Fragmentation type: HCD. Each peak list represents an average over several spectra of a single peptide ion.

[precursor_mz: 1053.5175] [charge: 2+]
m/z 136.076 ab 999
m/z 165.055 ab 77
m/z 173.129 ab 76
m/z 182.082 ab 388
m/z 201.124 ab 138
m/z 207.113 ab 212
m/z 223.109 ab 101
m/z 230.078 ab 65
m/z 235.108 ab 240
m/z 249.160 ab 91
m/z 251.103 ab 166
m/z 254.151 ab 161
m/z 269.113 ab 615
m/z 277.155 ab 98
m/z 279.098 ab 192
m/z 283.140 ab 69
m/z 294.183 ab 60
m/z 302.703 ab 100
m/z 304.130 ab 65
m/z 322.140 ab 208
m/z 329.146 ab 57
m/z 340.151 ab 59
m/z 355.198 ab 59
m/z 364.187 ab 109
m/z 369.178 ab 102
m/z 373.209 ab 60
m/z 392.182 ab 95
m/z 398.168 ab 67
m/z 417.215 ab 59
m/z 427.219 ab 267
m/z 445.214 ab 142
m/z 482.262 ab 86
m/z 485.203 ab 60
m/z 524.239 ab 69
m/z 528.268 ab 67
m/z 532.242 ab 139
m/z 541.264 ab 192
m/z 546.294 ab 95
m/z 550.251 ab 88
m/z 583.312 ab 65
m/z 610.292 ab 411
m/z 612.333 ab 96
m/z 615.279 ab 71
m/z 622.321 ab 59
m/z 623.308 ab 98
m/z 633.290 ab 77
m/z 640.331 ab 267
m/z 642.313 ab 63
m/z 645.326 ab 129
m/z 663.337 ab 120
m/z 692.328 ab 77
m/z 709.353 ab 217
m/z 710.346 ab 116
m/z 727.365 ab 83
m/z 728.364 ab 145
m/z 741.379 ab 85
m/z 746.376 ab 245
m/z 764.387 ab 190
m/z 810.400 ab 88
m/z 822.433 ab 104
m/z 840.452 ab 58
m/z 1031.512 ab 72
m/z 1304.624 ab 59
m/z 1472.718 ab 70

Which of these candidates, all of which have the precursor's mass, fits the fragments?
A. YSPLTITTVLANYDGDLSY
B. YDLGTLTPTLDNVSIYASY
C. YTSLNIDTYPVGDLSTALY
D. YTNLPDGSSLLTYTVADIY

Select B (YDLGTLTPTLDNVSIYASY). In terms of matched b and y ions, the counts are 3 for A, 8 for B, 1 for C and 1 for D.

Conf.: near certain
Fragment annotation: imm Y (136.076), SI-CO internal (173.129), y1 (182.082), SI internal (201.124), YA-CO internal (207.113), DN internal (230.078), YA internal (235.108), IY-CO internal (249.160), a2 (251.103), y2 (269.113), IY internal (277.155), b2 (279.098), y3-H2O (322.140), DNV internal (329.146), y3 (340.151), a3 (364.187), GTLT internal (373.209), b3 (392.182), PTLD internal (427.219), y4-H2O (485.203), b5-H2O (532.242), PTLDN internal (541.264), b5 (550.251), PTLDNV internal (640.331), b6-H2O (645.326), b6 (663.337), b7-H2O (746.376), b7 (764.387), b14-H2O (1472.718)